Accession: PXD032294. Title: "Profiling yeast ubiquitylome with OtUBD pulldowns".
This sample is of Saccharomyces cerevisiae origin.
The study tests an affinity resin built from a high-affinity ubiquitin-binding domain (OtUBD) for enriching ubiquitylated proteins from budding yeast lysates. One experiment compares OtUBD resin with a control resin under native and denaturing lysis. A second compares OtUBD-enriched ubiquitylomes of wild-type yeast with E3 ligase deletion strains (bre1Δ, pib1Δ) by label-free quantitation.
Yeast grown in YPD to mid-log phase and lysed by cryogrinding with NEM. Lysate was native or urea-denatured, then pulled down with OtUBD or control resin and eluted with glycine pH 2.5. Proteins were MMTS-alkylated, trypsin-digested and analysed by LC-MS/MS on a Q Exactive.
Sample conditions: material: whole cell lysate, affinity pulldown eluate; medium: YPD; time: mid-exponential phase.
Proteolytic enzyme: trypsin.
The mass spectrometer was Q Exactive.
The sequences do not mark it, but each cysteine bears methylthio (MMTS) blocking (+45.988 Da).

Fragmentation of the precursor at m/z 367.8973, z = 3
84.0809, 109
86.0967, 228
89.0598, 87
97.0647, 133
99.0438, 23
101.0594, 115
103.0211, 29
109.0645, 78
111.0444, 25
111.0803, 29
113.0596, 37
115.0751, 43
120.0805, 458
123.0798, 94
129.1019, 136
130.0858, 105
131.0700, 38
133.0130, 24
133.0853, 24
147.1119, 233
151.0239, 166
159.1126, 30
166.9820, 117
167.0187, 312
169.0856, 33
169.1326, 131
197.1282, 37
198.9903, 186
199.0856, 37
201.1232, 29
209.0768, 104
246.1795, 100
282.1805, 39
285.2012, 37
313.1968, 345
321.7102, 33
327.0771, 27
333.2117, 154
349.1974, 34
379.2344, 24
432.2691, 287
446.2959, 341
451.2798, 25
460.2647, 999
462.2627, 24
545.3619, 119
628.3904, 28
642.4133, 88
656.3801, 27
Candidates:
  RVGFPVLSVK [99%]
PTMs: none | Molecular formula: C52H88N14O12 | Calculated monoisotopic mass: 1100.6706 Da | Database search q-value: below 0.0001 | Protein: Alanine/arginine aminopeptidase (AAP1, P37898) | Species: Saccharomyces cerevisiae | Measured neutral mass: 1100.670 Da | Order taken from the database: R1-G3
Peak identities:
84.0809, 109 [Imm-K-NH3]
86.0967, 228 [Imm-L/I]
89.0598, 87 [unassigned]
97.0647, 133 [unassigned]
99.0438, 23 [unassigned]
101.0594, 115 [unassigned]
103.0211, 29 [unassigned]
109.0645, 78 [unassigned]
111.0444, 25 [unassigned]
111.0803, 29 [unassigned]
113.0596, 37 [unassigned]
115.0751, 43 [unassigned]
120.0805, 458 [b2-NH3^2]
123.0798, 94 [unassigned]
129.1019, 136 [y1-H2O]
130.0858, 105 [y1-NH3]
131.0700, 38 [unassigned]
133.0130, 24 [unassigned]
133.0853, 24 [unassigned]
147.1119, 233 [y1]
151.0239, 166 [unassigned]
159.1126, 30 [unassigned]
166.9820, 117 [unassigned]
167.0187, 312 [unassigned]
169.0856, 33 [unassigned]
169.1326, 131 [internal PV-CO]
197.1282, 37 [internal PV]
198.9903, 186 [unassigned]
199.0856, 37 [unassigned]
201.1232, 29 [internal LS]
209.0768, 104 [unassigned]
246.1795, 100 [y2]
282.1805, 39 [unassigned]
285.2012, 37 [a3]
313.1968, 345 [b3]
321.7102, 33 [y6^2]
327.0771, 27 [unassigned]
333.2117, 154 [y3]
349.1974, 34 [unassigned]
379.2344, 24 [unassigned]
432.2691, 287 [a4]
446.2959, 341 [y4]
451.2798, 25 [unassigned]
460.2647, 999 [b4]
462.2627, 24 [unassigned]
545.3619, 119 [y5]
628.3904, 28 [a6]
642.4133, 88 [y6]
656.3801, 27 [b6]